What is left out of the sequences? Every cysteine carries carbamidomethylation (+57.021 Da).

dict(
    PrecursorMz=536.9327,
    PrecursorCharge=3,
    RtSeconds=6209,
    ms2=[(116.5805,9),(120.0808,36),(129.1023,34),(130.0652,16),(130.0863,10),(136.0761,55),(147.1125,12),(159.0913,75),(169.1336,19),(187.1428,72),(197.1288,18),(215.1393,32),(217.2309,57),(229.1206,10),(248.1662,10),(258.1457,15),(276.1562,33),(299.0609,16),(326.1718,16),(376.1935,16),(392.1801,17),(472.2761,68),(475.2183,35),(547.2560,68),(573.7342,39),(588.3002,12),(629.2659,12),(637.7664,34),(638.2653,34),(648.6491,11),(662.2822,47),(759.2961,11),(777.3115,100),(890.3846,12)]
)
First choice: TILDYLIDDGNSNR
Posterior probability: 0.90
Modifications: none
Elemental formula: C68H109N19O26
Theoretical neutral mass: 1607.7791 Da
Precursor mass error: -1.8 ppm
Backbone bonds with an ion: 6 of 13
Source protein: CRISPR-associated endonuclease Cas9 (cas9, Q8DTE3)
Location: 679-692
Annotation: y3+ = 376.1935, y5+ = 547.2560, y6+ = 662.2822, y7+ = 777.3115, y8+ = 890.3846, b2+ = 215.1393, y7-H2O+ = 759.2961, b2-H2O+ = 197.1288, b5-H2O+ = 588.3002, a2+ = 187.1428, internal LDY = 392.1801, imm Y = 136.0761

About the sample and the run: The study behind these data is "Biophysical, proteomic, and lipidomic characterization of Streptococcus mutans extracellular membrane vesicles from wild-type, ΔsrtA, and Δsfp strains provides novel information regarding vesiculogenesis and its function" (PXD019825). The sample under study is from Streptococcus mutans serotype C. Conditions of this sample: material: cytoplasmic membrane; medium: Terleckyj defined medium; genotype: sfp deletion. Proteins were subjected to digestion with trypsin. The instrument used was Q Exactive HF.